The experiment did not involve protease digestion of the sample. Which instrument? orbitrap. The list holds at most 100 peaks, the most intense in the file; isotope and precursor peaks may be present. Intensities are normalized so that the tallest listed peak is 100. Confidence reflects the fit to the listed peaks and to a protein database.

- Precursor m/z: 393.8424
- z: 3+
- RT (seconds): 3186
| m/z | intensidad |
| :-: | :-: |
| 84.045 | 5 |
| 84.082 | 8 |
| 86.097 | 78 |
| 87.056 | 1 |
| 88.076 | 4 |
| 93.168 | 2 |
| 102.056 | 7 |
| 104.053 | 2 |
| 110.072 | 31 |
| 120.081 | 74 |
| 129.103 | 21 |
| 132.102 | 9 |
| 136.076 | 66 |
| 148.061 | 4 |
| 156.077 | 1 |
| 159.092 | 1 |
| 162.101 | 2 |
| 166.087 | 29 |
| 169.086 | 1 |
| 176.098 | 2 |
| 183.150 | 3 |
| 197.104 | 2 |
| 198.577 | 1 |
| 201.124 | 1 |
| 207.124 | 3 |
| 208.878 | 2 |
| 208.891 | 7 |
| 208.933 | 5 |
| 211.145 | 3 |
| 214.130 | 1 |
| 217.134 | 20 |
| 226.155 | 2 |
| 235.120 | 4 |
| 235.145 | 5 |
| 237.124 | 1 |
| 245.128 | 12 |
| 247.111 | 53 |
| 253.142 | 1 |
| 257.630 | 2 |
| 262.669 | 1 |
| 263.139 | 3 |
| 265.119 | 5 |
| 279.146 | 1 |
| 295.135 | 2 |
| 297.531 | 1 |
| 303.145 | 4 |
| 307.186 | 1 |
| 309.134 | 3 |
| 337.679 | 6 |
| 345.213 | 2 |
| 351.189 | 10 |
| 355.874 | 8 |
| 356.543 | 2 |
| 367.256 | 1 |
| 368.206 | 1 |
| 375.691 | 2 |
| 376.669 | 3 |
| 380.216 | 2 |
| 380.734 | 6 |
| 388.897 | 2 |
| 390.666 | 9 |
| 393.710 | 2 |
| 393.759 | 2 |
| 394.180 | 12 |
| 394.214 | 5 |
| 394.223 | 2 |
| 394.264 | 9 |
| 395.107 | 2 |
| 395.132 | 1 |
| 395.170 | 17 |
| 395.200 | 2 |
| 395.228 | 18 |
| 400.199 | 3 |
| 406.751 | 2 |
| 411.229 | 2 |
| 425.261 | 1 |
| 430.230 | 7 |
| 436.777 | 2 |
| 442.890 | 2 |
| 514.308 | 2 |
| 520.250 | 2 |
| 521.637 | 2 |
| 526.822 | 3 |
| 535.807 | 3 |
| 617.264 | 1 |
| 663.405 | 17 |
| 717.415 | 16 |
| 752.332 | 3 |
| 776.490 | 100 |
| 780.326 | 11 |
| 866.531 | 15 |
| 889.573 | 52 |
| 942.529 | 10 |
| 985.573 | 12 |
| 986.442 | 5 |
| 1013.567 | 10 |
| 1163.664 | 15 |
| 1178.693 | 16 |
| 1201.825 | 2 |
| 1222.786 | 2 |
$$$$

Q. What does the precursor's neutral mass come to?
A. The expression (m/z − 1.00728) × 3 evaluates to 1178.505 Da.

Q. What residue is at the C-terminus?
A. Phenylalanine [F].

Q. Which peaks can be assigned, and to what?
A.
mz,ion
110.07,imm(H)
120.08,imm(F)
136.08,imm(Y)
166.09,y1
176.10,b3^2
197.10,b2-NH3
214.13,b2
257.63,b4^2
303.15,y2
309.13,b5^2
351.19,b3
390.67,b6^2
400.20,y3
617.26,b5
752.33,a6
780.33,b6

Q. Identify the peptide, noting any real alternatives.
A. GRHYCYPHF (confidence 0.99)

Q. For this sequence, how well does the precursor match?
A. We calculate m/z 393.8433, so the error is -2.2 ppm.

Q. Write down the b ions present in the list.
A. b2, b3, b4, b5 and b6.

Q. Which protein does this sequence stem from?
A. Guanine nucleotide-binding protein G(s) subunit alpha isoforms short (GNAS, P63092), residues 355 to 363.

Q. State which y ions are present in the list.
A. y1, y2 and y3.